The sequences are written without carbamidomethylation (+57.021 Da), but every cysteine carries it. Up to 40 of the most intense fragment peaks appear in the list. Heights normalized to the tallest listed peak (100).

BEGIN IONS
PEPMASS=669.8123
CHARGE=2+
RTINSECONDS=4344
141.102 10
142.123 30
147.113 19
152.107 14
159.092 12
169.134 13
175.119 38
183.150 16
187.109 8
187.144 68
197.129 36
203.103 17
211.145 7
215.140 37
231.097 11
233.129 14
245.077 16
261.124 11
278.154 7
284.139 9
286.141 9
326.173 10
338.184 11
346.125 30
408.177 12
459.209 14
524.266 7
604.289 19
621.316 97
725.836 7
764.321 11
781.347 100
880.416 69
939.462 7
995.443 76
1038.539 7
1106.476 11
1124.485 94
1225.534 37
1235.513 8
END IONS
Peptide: LTEDVCPWYR (0.99)
Chemical formula: C60H87N15O18S; Mass error: +2.0 ppm; Bond coverage: 9 of 9; Measured neutral mass: 1337.610 Da; Residues whose order the peaks leave open: none
Assigned peaks: {"imm. W": 159.09, "y1": 175.12, "a2": 187.14, "b2-H2O": 197.13, "int. TE-CO": 203.10, "b2": 215.14, "int. TE": 231.10, "int. ED": 245.08, "int. PW": 284.14, "b3-H2O": 326.17, "y2": 338.18, "int. TED": 346.13, "b4": 459.21, "y3": 524.27, "y4-NH3": 604.29, "y4": 621.32, "y5-NH3": 764.32, "y5": 781.35, "y6": 880.42, "y7": 995.44, "y8-H2O": 1106.48, "y8": 1124.49, "y9": 1225.53}

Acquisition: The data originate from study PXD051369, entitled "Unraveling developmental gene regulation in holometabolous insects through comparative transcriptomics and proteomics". The sample under study is from Bombyx mori. Conditions of this sample: material: whole animal; time: pupa, day 3 post-pupation; stage: pupa. Digestion protease: trypsin. Instrument: Orbitrap Exploris 480, HCD.